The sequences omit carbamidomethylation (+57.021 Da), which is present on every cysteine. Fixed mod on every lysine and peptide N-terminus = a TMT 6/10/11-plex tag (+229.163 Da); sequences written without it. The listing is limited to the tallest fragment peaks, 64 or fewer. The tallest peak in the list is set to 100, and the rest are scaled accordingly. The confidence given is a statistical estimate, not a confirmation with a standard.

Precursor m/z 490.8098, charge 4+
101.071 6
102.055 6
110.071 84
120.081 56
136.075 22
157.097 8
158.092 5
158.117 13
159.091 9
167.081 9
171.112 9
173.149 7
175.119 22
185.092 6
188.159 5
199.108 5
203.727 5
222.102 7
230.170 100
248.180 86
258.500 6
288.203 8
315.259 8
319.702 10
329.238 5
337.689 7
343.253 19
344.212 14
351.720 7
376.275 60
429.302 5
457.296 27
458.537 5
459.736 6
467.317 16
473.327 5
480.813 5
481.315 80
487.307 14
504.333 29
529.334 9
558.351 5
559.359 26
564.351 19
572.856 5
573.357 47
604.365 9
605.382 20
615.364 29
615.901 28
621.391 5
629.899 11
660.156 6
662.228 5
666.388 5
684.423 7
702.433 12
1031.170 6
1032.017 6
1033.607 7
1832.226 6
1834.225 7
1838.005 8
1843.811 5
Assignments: y1 +K = 376.28, y2 +Q = 504.33, y3 +T = 605.38, y4 +P = 702.43, y4++ = 351.72, b1 +N = 344.21, b2 +L = 457.30, b3 +F = 604.37, b4++ +K = 481.32, b6++ +PS = 573.36, b7++ +L = 629.90, y2-NH3 = 487.31, y4-H2O = 684.42, b6-H2O++ = 564.35, b7-NH3++ = 621.39, a2 = 429.30, immonium Q = 101.07, immonium F = 120.08, intact tag = 230.17
ID: NLFKPSLPTQK
Probability: 0.99
PTMs: only the fixed ones
Theoretical neutral mass: 1959.2126 Da
Error: -1.3 ppm
Matched intensity: 48%
Organism: Mus musculus
Neutral mass: 1959.210 Da
Order not shown by the fragments: P5-S6

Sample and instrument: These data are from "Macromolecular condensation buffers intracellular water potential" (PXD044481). Taxon: Mus musculus. Primary mouse lung fibroblasts were adapted for two weeks to different temperatures and medium osmolarities to study proteome and phosphoproteome adaptation to changes in water potential. Ten samples (five conditions in duplicate) were TMT-labelled, pooled and fractionated. Sample details: material: primary lung fibroblasts; tmt channels: control, hypoosmotic, hyperosmotic, low temperature, high temperature (duplicates) mixed in one run. The protease used was trypsin. Mass spectrometer: Q Exactive. Fragmentation method: HCD.